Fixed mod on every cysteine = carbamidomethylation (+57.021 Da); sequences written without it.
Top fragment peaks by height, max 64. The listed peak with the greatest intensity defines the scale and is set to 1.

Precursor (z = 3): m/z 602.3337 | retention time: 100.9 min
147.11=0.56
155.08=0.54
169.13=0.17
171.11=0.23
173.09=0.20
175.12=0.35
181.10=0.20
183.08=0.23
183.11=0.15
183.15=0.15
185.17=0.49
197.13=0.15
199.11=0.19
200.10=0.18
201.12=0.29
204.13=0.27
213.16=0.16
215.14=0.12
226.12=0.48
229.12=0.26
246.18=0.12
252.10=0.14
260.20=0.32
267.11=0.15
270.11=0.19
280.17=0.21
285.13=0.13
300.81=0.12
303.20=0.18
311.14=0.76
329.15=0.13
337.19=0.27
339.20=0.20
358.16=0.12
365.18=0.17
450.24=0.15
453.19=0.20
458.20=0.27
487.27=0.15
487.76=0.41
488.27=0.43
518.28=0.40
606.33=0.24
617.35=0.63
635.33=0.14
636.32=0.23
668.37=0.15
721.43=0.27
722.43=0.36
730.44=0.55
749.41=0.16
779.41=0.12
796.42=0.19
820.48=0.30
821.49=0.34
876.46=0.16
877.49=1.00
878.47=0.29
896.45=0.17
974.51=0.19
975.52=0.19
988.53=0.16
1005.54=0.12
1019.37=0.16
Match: PTVFHSNLIQHEVVGK, possible
Marked peaks:
147.11 y1
204.13 y2
171.11 a2
280.17 b3-H2O
181.10 b2-H2O
796.42 y7
199.11 b2
303.20 y3
896.45 b8
668.37 y6
779.41 y7-NH3

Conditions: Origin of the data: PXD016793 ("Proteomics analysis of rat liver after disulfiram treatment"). The origin of the sample is Rattus norvegicus. Sample details: strain: Sprague-Dawley; material: liver; treatment: none (standard diet alone); dose: 0 mg/kg body weight; medium: standard diet; time: 12 weeks. The digest was prepared with trypsin. Spectra were recorded on Q Exactive using HCD fragmentation.